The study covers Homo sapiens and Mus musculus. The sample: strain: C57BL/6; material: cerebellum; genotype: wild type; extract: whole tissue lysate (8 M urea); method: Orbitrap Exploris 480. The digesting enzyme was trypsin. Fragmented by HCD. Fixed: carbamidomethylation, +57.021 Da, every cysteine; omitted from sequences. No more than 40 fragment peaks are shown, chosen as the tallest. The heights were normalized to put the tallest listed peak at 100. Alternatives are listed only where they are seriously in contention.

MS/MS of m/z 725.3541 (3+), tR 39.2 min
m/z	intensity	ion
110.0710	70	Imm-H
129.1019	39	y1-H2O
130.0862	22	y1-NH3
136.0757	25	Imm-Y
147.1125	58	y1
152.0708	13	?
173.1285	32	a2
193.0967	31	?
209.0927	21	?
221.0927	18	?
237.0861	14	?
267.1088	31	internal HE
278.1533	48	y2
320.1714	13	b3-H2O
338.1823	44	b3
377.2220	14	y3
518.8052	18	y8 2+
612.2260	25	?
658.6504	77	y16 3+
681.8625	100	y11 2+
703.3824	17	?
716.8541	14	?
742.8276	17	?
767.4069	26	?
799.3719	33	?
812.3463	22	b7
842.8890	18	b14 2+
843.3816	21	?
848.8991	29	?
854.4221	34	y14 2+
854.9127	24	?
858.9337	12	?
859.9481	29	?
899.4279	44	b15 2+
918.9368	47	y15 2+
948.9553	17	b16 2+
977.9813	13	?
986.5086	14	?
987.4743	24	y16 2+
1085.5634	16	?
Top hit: SIHETEDPNDNRYLLVMK
ID confidence: near certain, 99%
Close rivals: none in contention
Formula: C93H148N26O32S | Monoisotopic mass: 2173.0474 Da | Backbone bonds with an ion: 9 of 17 | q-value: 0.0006 | Observed mass: 2173.040 Da | Cleavage: one end was not made by the enzyme | Order not shown by the fragments: S1-I2, T5-D7, P8-D10, N11-L14